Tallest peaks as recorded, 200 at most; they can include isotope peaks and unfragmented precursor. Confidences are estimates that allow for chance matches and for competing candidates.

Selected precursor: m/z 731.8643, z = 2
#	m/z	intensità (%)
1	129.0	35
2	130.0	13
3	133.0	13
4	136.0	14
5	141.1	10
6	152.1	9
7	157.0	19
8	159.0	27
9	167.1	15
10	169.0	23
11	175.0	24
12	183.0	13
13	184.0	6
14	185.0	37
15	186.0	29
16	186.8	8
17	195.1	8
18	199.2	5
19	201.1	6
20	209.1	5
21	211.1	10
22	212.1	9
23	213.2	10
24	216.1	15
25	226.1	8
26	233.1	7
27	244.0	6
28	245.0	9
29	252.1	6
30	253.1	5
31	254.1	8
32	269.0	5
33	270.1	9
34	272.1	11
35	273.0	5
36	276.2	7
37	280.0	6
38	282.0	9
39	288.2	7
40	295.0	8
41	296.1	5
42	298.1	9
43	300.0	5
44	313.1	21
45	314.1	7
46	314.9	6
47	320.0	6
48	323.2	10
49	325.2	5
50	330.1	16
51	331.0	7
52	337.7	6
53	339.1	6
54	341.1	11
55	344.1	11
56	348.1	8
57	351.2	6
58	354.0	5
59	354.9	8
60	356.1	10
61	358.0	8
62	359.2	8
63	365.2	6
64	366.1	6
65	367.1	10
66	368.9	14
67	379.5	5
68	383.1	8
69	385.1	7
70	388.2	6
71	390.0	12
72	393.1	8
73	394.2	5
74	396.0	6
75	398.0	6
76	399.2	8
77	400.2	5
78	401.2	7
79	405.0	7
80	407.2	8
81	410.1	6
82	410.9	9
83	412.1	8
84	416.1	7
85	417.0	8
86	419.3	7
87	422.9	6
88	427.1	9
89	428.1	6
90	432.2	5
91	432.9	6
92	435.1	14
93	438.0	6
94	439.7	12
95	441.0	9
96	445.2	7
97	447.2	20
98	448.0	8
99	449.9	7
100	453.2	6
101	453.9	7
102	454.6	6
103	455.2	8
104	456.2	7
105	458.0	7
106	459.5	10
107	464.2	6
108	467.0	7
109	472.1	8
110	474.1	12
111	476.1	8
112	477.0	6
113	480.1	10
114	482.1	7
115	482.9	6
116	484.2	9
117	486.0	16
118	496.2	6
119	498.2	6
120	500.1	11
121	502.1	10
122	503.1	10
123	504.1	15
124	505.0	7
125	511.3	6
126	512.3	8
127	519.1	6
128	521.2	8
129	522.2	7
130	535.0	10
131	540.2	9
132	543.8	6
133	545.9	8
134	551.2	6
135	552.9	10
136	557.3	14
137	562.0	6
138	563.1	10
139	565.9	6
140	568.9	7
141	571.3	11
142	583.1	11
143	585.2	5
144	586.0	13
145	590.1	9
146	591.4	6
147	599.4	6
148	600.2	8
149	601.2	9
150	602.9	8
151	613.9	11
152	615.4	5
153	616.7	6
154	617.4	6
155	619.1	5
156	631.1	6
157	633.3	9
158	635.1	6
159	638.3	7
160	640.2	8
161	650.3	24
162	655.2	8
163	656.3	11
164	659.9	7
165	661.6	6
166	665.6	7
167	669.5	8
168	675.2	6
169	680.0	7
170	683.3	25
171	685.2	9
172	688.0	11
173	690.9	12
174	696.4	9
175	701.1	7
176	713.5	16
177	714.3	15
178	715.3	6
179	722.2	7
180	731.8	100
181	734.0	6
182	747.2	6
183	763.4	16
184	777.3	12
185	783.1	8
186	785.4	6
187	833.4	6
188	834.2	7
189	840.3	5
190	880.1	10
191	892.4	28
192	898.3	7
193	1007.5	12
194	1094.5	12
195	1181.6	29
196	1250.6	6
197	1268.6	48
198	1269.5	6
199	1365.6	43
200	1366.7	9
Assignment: PPSSSDEISQFLR - 99%
Elemental formula: C63H99N17O23
Monoisotopic mass: 1461.7100 Da
Intensity explained: 21%
Bonds covered: 11 of 12
Cleavage: one end was not made by the enzyme
Peak labels: 175.0 y1 +R, 288.2 y2 +L, 435.1 y3 +F, 650.3 y5 +SQ, 763.4 y6 +I, 892.4 y7 +E, 447.2 y7++, 1007.5 y8 +D, 504.1 y8++, 1094.5 y9 +S, 1181.6 y10 +S, 1268.6 y11 +S, 1365.6 y12 +P, 683.3 y12++, 195.1 b2 +PP, 282.0 b3 +S, 456.2 b5 +SS, 157.0 y1-H2O, 270.1 y2-H2O, 167.1 a2, 254.1 a3, 341.1 a4, 1269.5 y11 iso1, 1366.7 y12 iso1

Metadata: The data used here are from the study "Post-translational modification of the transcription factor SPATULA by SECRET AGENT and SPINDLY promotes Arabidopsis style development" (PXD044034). The sample originates from Arabidopsis thaliana. The sample: material: inflorescence. The peptides come from proteins digested with trypsin. Tandem mass spectra were obtained on Orbitrap Fusion by means of HCD fragmentation. MS2 resolution: low (0.5 m/z tolerance).